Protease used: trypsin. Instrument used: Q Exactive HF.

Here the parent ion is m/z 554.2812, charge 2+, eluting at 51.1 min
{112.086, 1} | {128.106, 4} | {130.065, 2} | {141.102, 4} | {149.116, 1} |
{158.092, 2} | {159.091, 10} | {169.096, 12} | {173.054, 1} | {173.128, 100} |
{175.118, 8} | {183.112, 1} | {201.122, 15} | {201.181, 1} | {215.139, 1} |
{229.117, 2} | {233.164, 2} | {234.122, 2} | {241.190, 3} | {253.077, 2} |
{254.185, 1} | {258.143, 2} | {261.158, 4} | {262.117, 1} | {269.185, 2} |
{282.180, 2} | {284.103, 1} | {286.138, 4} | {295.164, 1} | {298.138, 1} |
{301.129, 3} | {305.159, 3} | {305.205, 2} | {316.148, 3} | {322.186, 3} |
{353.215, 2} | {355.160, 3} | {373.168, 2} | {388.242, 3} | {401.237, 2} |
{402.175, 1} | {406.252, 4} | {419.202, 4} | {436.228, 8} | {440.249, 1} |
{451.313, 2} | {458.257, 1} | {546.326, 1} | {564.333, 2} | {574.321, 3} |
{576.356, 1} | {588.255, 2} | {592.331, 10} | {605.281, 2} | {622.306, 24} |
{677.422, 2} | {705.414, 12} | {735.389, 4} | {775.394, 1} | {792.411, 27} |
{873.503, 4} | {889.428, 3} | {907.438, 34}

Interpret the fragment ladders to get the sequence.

The precursor at m/z 554.2812, charge 2+, has a neutral mass of 1106.548 Da.

y series from the C-terminal end, starting value H2O + H+ (19.018):
y1 175.118: +156.100 = R
y2 322.186: +147.068 = F
y3 436.228: +114.042 = N
y4 622.306: +186.078 = W
y5 735.389: +113.083 = L/I
y6 792.411: +57.022 = G
y7 907.438: +115.027 = D
From the last y ion to the intact peptide (MH+): 200.12 = a mass that would fit L/I + S, or T + V

b series, read from the N-terminus, starting from a proton (1.007):
b2 201.122: +200.115 = a mass that would fit L/I + S, or T + V
b3 316.148: +115.026 = D
b4 373.168: +57.020 = G

From these steps alone: [200.115]DGLWNFR. Mass does not tell L from I, so L stands for either.

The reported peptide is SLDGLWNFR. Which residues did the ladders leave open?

200.115 = SL (calculated 200.116)
The whole peptide comes to 1106.551 Da, against 1106.548 measured.

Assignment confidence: confident
Peak annotations: imm(R-NH3) 112.086, y1-NH3 158.092, imm(W) 159.091, int DG 173.054, a2 173.128, y1 175.118, b2-H2O 183.112, b2 201.122, int LD 229.117, int NF-CO 234.122, int NF 262.117, int LDG 286.138, b3-H2O 298.138, int WN 301.129, y2-NH3 305.159, b3 316.148, y2 322.186, b4-H2O 355.160, b4 373.168, y3-NH3 419.202, y3 436.228, y4-NH3 605.281, y4 622.306, y5 735.389, y6 792.411, y7-H2O 889.428, y7 907.438